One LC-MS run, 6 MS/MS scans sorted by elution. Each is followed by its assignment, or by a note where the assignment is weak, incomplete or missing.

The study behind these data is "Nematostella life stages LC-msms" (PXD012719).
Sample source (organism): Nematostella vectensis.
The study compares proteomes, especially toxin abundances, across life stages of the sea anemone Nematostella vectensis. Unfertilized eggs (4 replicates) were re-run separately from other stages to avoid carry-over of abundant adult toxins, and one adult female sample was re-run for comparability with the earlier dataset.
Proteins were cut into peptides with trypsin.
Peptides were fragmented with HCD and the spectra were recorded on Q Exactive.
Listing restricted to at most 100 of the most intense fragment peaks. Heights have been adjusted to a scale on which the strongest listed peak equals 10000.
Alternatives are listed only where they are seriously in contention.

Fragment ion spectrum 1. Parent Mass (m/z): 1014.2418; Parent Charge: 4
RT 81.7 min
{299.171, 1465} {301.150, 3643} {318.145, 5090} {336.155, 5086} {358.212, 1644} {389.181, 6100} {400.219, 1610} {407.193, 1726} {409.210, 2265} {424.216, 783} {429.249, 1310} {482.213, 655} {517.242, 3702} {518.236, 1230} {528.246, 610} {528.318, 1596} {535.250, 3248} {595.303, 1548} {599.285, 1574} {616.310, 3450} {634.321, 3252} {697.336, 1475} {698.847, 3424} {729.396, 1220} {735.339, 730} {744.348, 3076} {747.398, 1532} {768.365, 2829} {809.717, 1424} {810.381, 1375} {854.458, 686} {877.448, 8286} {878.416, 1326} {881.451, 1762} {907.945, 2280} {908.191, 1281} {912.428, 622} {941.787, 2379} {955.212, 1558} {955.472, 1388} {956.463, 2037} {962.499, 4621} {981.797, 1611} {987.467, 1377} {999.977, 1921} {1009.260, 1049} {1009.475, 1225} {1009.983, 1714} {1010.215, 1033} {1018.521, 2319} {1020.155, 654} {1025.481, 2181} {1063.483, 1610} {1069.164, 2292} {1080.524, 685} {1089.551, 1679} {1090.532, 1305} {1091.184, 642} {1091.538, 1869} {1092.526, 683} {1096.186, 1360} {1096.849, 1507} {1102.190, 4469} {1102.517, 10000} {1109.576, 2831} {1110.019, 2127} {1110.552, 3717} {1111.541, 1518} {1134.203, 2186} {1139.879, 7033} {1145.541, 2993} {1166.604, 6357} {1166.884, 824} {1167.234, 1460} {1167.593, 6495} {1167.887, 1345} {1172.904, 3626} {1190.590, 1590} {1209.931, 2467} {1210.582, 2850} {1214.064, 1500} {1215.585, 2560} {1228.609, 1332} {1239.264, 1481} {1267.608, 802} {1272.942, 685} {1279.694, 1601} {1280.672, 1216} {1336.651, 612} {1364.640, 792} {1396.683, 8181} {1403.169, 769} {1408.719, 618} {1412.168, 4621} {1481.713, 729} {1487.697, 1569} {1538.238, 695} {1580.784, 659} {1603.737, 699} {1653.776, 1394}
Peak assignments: 409.210: y3 +FDK, 697.336: y5 +C[Carbamidomethyl]K, 768.365: y6 +A, 881.451: y7 +I, 1018.521: y8 +H, 1089.551: y9 +A, 1190.590: y10 +T, 1487.697: y12 +C[Carbamidomethyl]H, 744.348: y12++, 907.945: y15++ +VLD, 956.463: y16++ +P, 999.977: y17++ +S, 1110.019: y19++ +GY, 1145.541: y20++ +A, 1214.064: y21++ +H, 809.717: y21+++, 1412.168: y25++, 941.787: y25+++, 987.467: y26+++ +H, 1025.481: y27+++ +N, 1069.164: y28+++ +M, 1102.190: y29+++ +V, 1139.879: y30+++ +I, 1172.904: y31+++ +V, 1215.585: y32+++ +Q, 1239.264: y33+++ +A, 1272.942: y34+++ +T, 336.155: b3 +SFT, 407.193: b4 +A, 535.250: b5 +Q, 634.321: b6 +V, 747.398: b7 +I, 1091.538: b10 +VMN, 1228.609: b11 +H, 1481.713: b27++, 735.339: y12-H2O++, 1403.169: y25-H2O++, 318.145: b3-H2O, 389.181: b4-H2O, 517.242: b5-H2O, 616.310: b6-H2O, 729.396: b7-H2O, 1210.582: b11-H2O, 1110.552: b21-NH3++, 299.171: internal-AQV, 301.150: internal-TAQ, 400.219: internal-TAQV, 1102.517: y29+++ isotope
Candidate: SFTAQVIVMNHPGEIHAGYSPVLDC[Carbamidomethyl]HTAHIAC[Carbamidomethyl]KFDK via the M+3 peak
Estimated confidence: 90%
Other possibilities: SFTAQVIVMN[Deamidated]HPGEIHAGYSPVLDC[Carbamidomethyl]HTAHIAC[Carbamidomethyl]KFDK via the M+2 peak (5%)

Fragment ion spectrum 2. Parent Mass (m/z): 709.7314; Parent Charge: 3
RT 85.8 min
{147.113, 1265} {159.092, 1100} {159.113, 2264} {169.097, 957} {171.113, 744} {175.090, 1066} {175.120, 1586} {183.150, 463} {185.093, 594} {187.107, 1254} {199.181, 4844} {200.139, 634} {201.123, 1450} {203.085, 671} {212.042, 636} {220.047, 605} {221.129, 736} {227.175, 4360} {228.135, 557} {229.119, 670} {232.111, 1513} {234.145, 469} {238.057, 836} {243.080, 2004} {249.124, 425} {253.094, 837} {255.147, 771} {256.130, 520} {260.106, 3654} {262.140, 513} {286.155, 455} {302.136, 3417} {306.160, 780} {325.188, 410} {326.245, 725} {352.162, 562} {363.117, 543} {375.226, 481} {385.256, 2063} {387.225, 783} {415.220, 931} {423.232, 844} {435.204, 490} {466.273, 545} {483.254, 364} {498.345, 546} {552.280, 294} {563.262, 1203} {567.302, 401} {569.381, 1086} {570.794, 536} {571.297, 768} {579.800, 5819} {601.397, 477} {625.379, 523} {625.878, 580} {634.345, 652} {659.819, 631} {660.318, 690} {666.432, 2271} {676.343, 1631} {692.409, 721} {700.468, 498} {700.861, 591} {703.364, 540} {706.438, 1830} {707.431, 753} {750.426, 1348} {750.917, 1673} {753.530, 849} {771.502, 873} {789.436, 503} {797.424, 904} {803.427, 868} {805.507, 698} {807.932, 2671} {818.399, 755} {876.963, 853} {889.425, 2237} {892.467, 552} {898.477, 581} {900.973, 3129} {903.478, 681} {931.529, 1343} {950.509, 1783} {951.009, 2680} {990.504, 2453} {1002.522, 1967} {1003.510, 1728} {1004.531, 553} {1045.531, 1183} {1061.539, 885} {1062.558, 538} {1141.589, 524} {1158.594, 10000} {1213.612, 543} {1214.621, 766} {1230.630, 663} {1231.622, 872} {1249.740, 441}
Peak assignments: 175.120: y1 +R, 385.256: y3 +PL, 498.345: y4 +I, 569.381: y5 +A, 706.438: y6 +H, 805.507: y7 +V, 1249.740: y11, 625.379: y11++, 750.426: y13++ +SY, 807.932: y14++ +D, 900.973: y15++ +W, 950.509: y16++ +V, 227.175: b2 +LI, 326.245: b3 +V, 892.467: y15-NH3++, 1061.539: b9-H2O, 199.181: a2, 159.092: W immonium, 625.878: y11++ isotope, 951.009: y16++ isotope
Candidate: LIVWDSYTTNKVHAIPLR via the M+1 peak
Estimated confidence: 99%
Other possibilities: n/a

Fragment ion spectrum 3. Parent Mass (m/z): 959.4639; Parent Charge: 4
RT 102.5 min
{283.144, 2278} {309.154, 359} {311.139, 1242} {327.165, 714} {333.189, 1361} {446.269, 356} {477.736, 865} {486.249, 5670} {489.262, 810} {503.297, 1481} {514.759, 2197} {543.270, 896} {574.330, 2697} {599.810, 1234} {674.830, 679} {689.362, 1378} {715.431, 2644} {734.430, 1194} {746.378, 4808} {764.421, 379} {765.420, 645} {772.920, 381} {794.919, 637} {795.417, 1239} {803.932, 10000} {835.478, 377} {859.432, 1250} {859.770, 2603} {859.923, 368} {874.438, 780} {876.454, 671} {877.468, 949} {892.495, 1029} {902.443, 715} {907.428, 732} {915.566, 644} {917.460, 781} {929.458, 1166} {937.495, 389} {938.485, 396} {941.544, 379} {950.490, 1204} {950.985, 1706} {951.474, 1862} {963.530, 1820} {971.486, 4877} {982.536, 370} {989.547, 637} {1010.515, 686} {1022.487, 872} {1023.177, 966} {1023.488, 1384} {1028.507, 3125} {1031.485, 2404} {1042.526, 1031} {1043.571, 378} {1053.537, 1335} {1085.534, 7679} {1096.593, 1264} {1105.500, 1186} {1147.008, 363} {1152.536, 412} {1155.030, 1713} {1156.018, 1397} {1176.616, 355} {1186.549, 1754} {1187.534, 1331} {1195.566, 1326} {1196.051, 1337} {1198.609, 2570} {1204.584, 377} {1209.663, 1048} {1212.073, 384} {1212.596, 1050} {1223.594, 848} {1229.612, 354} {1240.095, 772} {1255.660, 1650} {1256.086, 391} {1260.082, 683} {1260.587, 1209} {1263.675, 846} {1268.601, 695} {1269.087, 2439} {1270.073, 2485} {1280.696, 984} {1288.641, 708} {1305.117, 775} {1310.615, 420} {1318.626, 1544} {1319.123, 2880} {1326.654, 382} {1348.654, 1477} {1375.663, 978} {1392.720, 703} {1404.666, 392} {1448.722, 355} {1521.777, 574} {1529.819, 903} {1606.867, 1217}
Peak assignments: 333.189: y3 +TGR, 446.269: y4 +L, 503.297: y5 +G, 574.330: y6 +A, 689.362: y7 +D, 746.378: y8 +G, 874.438: y9 +Q, 971.486: y10 +P, 486.249: y10++, 1028.507: y11 +G, 514.759: y11++, 1085.534: y12 +G, 543.270: y12++, 1198.609: y13 +I, 599.810: y13++, 794.919: y17++, 950.985: y20++ +QPS, 1031.485: b17++, 1195.566: b21++, 1269.087: b22++ +F, 1318.626: b23++ +V, 477.736: y10-NH3++, 1010.515: y11-H2O, 1022.487: b17-H2O++, 1186.549: b21-H2O++, 1260.082: b22-H2O++, 1260.587: b22-NH3++, 795.417: y17++ isotope, 1319.123: b23++ isotope
Candidate: EVVPEKYIDNDTVYHMQPSGSFVIGGPQGDAGLTGR via the M+1 peak
Estimated confidence: 60%
Other possibilities: EVVPEKYIDN[Deamidated]DTVYHMQPSGSFVIGGPQGDAGLTGR (15%)

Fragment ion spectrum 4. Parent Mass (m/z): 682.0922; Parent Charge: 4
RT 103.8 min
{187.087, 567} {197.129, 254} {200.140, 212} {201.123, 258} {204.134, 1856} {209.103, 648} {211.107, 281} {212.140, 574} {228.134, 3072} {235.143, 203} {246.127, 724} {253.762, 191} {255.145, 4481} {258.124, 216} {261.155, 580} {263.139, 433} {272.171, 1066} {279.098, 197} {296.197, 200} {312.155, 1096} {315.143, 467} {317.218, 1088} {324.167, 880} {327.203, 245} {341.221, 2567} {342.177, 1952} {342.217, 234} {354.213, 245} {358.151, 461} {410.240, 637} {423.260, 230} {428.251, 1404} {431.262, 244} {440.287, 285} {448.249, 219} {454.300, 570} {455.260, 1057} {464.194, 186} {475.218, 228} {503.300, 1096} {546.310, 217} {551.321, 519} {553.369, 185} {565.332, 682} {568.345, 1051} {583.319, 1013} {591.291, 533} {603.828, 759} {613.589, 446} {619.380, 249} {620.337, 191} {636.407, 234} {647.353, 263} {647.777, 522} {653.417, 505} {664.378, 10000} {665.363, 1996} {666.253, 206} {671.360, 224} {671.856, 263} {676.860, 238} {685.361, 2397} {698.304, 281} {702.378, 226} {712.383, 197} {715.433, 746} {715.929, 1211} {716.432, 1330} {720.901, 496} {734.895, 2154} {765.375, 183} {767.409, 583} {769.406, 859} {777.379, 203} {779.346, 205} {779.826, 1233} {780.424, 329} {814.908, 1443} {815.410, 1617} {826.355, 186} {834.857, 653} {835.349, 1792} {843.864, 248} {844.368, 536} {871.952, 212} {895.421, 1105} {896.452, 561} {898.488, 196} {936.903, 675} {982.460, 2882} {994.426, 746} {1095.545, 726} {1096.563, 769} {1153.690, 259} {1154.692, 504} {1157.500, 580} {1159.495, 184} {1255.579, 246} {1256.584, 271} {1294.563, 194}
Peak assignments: 204.134: y2 +GK, 317.218: y3 +L, 503.300: y4 +W, 895.421: y7 +DNY, 982.460: y8 +S, 1095.545: y9 +I, 1255.579: y10 +C[Carbamidomethyl], 620.337: b5, 767.409: b6 +F, 448.249: b7++ +K, 546.310: b9++ +PV, 603.828: b10++ +D, 685.361: b11++ +Y, 734.895: b12++ +V, 814.908: b13++ +C[Carbamidomethyl], 354.213: b3-H2O, 455.260: b4-H2O, 228.134: b4-H2O++, 312.155: internal-PVD, 464.194: internal-NYW, 475.218: internal-PVDY, 815.410: b13++ isotope, 1256.584: y10 isotope
Candidate: KKDTFFKPVDYVC[Carbamidomethyl]ISDNYWLGK via the M+2 peak
Estimated confidence: 99%
Other possibilities: n/a

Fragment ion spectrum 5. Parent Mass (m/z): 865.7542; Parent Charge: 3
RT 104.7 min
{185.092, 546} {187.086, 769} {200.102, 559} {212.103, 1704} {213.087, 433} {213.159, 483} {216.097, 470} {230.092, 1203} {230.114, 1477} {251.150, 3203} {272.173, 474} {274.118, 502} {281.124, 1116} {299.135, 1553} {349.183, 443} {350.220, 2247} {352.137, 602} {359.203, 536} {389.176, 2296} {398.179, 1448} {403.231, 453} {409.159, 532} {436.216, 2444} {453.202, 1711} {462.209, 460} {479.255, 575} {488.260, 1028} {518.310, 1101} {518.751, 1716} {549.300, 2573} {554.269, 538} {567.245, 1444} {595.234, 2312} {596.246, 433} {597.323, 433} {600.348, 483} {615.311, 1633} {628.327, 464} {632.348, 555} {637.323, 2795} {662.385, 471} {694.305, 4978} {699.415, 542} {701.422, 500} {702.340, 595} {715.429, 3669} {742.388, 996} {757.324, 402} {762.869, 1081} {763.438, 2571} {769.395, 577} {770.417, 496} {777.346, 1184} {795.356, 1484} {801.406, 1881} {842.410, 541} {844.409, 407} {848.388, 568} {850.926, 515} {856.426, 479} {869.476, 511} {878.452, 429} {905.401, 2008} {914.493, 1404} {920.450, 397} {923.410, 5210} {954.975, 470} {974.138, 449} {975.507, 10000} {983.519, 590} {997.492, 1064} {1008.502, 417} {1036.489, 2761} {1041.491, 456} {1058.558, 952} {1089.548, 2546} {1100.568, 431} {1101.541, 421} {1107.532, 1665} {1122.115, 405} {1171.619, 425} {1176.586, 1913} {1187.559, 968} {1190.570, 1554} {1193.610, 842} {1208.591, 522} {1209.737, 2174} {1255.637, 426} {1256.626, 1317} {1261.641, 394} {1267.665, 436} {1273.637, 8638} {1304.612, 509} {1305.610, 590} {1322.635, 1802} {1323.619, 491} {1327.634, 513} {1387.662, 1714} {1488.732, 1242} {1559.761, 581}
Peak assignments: 349.183: y3 +SSR, 436.216: y4 +S, 549.300: y5 +L, 662.385: y6 +I, 763.438: y7 +T, 878.452: y8 +D, 975.507: y9 +P, 488.260: y9++, 1089.548: y10 +N, 1176.586: y11 +S, 1273.637: y12 +P, 637.323: y12++, 1387.662: y13 +N, 1488.732: y14 +T, 1559.761: y15 +A, 352.137: b3 +[Carbamyl]-GHN, 409.159: b4 +G, 595.234: b5 +W, 694.305: b6 +V, 795.356: b7 +T, 398.179: b7++, 923.410: b8 +Q, 462.209: b8++, 1036.489: b9 +I, 518.751: b9++, 1107.532: b10 +A, 554.269: b10++, 1208.591: b11 +T, 1322.635: b12 +N, 479.255: y9-H2O++, 1255.637: y12-H2O, 1256.626: y12-NH3, 628.327: y12-H2O++, 777.346: b7-H2O, 389.176: b7-H2O++, 905.401: b8-H2O, 453.202: b8-H2O++, 1190.570: b11-H2O, 1304.612: b12-H2O, 1305.610: b12-NH3, 567.245: a5, 1008.502: a9, 185.092: internal-PS, 212.103: internal-NP, 213.087: internal-PD, 216.097: internal-TN, 230.114: internal-TQ, 281.124: internal-NPS-H2O, 299.135: internal-NPS
Candidate: [Carbamyl]-GHNGWVTQIATNPSNPDTILSSSR
Estimated confidence: 80%
Other possibilities: n/a

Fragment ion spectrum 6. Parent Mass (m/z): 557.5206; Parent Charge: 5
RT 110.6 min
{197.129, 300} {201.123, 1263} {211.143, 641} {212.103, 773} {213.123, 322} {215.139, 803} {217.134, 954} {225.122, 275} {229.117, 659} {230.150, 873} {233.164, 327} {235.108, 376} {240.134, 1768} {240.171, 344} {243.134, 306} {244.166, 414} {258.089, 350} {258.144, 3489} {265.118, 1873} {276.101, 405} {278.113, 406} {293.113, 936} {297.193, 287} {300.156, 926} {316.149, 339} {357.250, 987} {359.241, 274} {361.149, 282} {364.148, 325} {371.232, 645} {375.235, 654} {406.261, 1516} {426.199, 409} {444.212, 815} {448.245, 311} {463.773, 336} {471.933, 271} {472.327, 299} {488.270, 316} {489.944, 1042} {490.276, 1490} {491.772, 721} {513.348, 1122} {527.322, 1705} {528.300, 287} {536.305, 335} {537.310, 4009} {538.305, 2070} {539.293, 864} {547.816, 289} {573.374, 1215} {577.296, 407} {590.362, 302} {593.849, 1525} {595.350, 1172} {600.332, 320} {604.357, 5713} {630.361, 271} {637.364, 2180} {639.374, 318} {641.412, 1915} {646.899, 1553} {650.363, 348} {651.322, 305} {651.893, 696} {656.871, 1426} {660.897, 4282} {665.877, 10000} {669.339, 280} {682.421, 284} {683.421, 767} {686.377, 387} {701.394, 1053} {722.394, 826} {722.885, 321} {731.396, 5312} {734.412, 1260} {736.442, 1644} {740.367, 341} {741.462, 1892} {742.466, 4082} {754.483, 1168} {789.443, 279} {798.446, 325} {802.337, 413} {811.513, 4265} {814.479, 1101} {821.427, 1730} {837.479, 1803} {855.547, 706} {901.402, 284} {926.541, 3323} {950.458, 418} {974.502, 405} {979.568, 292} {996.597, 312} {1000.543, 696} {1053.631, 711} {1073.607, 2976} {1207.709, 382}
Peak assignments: 357.250: y3 +PLK, 513.348: y4 +R, 641.412: y5 +Q, 811.513: y7 +GI, 406.261: y7++, 926.541: y8 +D, 463.773: y8++, 1073.607: y9 +F, 537.310: y9++, 593.849: y10++ +I, 637.364: y11++ +S, 665.877: y12++ +G, 731.396: y13++ +M, 230.150: b2 +TK, 754.483: b7, 996.597: b9 +EL, 1053.631: b10 +G, 527.322: b10++, 1207.709: b12 +PG, 604.357: b12++, 660.897: b13++ +I, 798.446: b16++ +MGS, 528.300: y9-H2O++, 656.871: y12-H2O++, 722.394: y13-H2O++, 722.885: y13-NH3++, 213.123: b2-NH3, 595.350: b12-H2O++, 651.893: b13-H2O++, 789.443: b16-H2O++, 201.123: internal-LS, 211.143: internal-PL, 212.103: internal-GPG, 215.139: internal-EL-CO, 225.122: internal-EL-H2O, 229.117: internal-VE, 240.134: internal-GSI-H2O, 243.134: internal-EL, 258.089: internal-MGS-H2O, 258.144: internal-GSI, 276.101: internal-MGS, 300.156: internal-ELG, 316.149: internal-SVE, 639.374: internal-PLSVEL
Candidate: TKKPLSVELGPGIMGSIFDGIQRPLK via the M+2 peak
Estimated confidence: 99%
Other possibilities: n/a